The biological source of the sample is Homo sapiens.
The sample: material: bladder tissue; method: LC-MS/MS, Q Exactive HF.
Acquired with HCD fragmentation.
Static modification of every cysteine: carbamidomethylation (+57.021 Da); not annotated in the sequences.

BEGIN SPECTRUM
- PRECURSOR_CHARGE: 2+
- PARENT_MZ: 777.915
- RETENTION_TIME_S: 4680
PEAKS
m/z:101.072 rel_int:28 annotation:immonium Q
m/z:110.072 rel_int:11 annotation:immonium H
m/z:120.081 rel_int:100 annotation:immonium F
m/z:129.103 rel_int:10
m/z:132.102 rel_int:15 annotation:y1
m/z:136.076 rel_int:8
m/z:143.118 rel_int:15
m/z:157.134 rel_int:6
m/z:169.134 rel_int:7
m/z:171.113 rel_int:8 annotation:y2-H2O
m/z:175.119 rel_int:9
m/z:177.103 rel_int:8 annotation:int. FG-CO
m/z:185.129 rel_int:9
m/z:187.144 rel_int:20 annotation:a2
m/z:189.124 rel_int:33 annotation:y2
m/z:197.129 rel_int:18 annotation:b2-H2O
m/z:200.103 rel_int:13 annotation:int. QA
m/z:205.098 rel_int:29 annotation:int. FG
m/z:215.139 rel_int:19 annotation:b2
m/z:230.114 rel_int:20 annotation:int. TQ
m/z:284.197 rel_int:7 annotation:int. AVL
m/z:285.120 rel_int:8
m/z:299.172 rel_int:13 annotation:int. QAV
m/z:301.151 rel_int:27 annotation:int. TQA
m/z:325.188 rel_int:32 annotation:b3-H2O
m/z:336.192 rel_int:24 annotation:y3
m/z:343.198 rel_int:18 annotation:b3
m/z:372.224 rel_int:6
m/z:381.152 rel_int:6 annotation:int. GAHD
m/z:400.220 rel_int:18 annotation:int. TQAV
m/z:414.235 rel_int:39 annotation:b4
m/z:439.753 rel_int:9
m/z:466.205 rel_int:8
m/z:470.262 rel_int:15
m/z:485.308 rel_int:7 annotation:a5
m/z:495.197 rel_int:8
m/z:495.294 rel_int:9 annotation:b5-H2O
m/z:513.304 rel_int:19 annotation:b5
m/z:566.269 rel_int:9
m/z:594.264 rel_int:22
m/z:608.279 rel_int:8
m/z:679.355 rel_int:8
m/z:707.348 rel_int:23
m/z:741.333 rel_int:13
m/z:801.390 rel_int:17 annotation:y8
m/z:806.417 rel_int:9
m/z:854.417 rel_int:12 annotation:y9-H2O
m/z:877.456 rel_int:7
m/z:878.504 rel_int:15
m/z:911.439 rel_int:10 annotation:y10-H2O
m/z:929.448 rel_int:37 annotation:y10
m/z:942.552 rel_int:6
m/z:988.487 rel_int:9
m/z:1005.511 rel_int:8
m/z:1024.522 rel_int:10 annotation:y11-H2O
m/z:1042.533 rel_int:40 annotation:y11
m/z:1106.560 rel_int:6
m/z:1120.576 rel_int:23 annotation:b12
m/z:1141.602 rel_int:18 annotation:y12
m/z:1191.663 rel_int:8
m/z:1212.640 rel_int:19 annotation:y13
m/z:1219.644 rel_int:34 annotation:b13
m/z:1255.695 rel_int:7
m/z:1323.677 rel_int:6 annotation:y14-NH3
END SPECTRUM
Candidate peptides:
- ITQAVLGAHDGGVFGL | high
PTMs: none
Molecular formula: C70H111N19O21
Matched intensity: 74%
Bond coverage: 10 of 15
Species: Homo sapiens